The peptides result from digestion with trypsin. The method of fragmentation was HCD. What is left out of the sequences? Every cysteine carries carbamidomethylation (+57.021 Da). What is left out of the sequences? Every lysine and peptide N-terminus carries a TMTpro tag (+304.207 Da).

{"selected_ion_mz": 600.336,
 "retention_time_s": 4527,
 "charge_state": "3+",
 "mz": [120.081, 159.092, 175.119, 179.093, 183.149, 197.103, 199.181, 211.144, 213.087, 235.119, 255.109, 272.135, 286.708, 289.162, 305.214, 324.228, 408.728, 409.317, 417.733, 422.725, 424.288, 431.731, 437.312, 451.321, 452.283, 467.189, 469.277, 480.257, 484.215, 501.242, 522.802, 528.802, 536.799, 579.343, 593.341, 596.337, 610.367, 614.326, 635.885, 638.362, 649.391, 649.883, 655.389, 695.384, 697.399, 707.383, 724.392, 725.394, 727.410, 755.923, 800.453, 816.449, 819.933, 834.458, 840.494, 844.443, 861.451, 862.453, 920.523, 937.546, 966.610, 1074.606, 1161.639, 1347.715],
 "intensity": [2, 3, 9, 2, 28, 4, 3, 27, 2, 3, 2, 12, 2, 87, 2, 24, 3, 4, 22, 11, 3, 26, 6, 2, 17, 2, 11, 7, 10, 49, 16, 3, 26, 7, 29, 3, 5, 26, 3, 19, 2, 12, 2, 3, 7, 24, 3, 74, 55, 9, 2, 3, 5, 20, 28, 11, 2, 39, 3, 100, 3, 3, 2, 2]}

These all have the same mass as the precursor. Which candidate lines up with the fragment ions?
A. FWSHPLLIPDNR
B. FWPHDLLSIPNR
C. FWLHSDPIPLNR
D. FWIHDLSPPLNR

Candidate A: FWSHPLLIPDNR.

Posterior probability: 99%
Identified fragments: 937.546 y8, 289.162 y2, 725.394 b3, 727.410 y6, 501.242 y4, 862.453 b4, 593.341 b7²⁺, 183.149 int. PL-CO, 840.494 y7, 211.144 int. PL, 431.731 b4²⁺, 536.799 b6²⁺, 614.326 y5, 707.383 b3-H2O, 324.228 int. PLL, 834.458 a4, 638.362 b2, 452.283 b1, 649.883 b8²⁺, 272.135 y2-NH3, 422.725 b4-H2O²⁺, 469.277 y8²⁺, 844.443 b4-H2O, 484.215 y4-NH3, 755.923 b10²⁺, 175.119 y1, 480.257 b5²⁺, 697.399 a3, 437.312 int. PLLI, 610.367 a2, 424.288 a1, 235.119 int. HP, 1074.606 y9, 920.523 y8-NH3, 159.092 Imm-W, 528.802 y9-H2O²⁺, 120.081 Imm-F, 1161.639 y10, 1347.715 y11, 649.391 int. PLLIPD, 305.214 cleaved tag, 213.087 int. PD